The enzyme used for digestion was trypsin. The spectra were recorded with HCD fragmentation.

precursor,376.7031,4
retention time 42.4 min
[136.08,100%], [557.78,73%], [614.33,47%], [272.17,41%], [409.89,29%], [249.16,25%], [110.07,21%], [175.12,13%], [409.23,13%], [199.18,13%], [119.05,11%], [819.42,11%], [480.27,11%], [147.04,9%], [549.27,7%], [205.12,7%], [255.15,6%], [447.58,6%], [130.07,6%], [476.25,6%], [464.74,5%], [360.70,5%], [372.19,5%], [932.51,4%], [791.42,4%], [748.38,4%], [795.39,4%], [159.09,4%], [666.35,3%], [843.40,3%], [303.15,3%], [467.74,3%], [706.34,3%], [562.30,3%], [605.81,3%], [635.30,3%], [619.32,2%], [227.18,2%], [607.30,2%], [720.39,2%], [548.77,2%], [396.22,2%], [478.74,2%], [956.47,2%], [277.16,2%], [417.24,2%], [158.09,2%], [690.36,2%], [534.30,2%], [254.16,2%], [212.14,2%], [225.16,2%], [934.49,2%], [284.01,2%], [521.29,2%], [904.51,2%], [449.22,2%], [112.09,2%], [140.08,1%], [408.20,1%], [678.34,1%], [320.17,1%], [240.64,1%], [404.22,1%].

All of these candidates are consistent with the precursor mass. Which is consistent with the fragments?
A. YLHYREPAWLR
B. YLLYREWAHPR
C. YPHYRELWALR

YLLYREWAHPR, choice B.

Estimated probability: 99%
Ions assigned:
y(1): 175.12
y(2): 272.17
y(3): 409.23
y(3)(2+): 205.12
y(4): 480.27
y(4)(2+): 240.64
y(5): 666.35
y(6): 795.39
y(7)(2+): 476.25
y(8)(2+): 557.78
y(8)(3+): 372.19
y(9)(2+): 614.33
y(9)(3+): 409.89
y(10)(3+): 447.58
b(2): 277.16
y(1)-NH3: 158.09
y(2)-H2O: 254.16
y(2)-NH3: 255.15
y(7)-NH3(2+): 467.74
y(8)-H2O(2+): 548.77
y(8)-NH3(2+): 549.27
y(9)-NH3(2+): 605.81
a(2): 249.16
internal LL-CO: 199.18
internal LL: 227.18
internal YR: 320.17
internal YRE: 449.22
internal LYRE: 562.30
internal YREW: 635.30
Imm-H: 110.07
Imm-R-NH3: 112.09
Imm-Y: 136.08
Imm-W: 159.09